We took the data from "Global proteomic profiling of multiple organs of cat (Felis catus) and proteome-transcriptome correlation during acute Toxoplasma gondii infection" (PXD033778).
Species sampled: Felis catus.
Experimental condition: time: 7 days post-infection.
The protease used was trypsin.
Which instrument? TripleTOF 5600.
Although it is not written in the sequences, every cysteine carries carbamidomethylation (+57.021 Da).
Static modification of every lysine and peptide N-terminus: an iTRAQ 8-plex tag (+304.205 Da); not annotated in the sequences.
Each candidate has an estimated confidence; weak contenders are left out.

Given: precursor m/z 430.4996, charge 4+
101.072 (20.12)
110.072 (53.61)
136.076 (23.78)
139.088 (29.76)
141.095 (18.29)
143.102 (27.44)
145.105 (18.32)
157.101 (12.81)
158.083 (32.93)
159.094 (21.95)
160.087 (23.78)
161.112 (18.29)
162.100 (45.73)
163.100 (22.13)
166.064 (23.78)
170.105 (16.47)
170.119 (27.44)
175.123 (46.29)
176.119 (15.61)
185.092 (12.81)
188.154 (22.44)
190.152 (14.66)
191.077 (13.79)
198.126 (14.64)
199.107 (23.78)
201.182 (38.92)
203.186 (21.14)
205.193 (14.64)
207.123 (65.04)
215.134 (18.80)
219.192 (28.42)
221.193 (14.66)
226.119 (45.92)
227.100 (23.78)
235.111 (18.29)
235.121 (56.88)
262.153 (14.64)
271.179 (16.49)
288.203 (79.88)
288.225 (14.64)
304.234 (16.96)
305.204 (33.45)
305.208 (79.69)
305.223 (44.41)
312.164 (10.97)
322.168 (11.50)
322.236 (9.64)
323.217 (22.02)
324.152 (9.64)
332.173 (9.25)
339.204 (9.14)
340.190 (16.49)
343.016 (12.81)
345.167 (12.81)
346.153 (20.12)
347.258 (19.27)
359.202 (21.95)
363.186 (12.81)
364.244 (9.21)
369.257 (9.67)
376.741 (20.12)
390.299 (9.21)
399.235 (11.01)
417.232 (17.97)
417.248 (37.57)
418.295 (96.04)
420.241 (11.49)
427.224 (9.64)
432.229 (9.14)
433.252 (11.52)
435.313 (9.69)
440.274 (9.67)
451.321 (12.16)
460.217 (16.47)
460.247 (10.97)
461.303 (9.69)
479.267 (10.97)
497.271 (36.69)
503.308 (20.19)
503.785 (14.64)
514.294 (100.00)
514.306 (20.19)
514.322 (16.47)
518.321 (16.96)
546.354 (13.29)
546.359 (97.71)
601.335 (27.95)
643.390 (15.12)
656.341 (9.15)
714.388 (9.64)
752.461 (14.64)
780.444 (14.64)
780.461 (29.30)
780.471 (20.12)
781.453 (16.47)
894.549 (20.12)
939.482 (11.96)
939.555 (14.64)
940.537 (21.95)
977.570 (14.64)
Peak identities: 288.20 y2 +IR, 417.25 y3 +E, 514.29 y4 +P, 601.34 y5 +S, 418.30 b1 +L, 546.35 b2 +Q, 780.47 b4 +PH, 271.18 y2-NH3, 399.24 y3-H2O, 497.27 y4-NH3, 390.30 a1, 332.17 internal-PHP, 339.20 internal-PQL, 101.07 Q immonium, 110.07 H immonium
Best match: LQPHPQLSPEIR
Est. probability: 0.99
Other possibilities: none close
Calculated monoisotopic mass: 1717.9782 Da; Precursor error: -5.2 ppm; Share of listed intensity explained: 23%; Bond coverage: 7 of 11; From protein: Bystin like (BYSL, A0ABI7ZJB1); Location: 406-417; Protein's organism: Felis catus; Precursor neutral mass: 1717.969 Da